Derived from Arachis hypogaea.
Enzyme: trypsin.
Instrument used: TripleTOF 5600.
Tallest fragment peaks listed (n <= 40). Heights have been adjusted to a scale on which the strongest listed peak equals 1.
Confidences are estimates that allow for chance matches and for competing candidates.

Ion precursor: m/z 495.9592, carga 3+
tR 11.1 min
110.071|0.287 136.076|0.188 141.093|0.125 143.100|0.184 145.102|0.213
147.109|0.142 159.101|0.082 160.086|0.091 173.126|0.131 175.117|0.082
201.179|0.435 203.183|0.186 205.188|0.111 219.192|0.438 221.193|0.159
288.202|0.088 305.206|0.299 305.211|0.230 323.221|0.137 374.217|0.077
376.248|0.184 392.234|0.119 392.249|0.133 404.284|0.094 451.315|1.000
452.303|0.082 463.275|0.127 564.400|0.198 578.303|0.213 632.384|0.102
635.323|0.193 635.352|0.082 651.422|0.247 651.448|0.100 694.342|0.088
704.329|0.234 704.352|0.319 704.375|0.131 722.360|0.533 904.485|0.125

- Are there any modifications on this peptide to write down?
  Yes, namely an iTRAQ 8-plex tag on the N-terminus and an iTRAQ 8-plex tag on K9.

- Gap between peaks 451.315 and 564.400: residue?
  They sit 113.085 apart, and that matches leucine or isoleucine (L/I) (residue mass 113.084).

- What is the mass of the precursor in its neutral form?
  1484.856 Da, found by subtracting 1.00728 from the m/z and multiplying the difference by 3.

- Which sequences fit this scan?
  (itraq8)-SADGSLSLK(itraq8)
Probability correct: 99%

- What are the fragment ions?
  m/z 305.21: cleaved tag
m/z 392.25: b1
m/z 451.32: y1
m/z 463.28: b2
m/z 564.40: y2
m/z 578.30: b3
m/z 635.32: b4
m/z 651.42: y3
m/z 704.35: b5-H2O
m/z 722.36: b5
m/z 904.49: b7-H2O

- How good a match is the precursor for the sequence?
  The theoretical value, m/z 495.9626, yields a relative error of -6.9 ppm.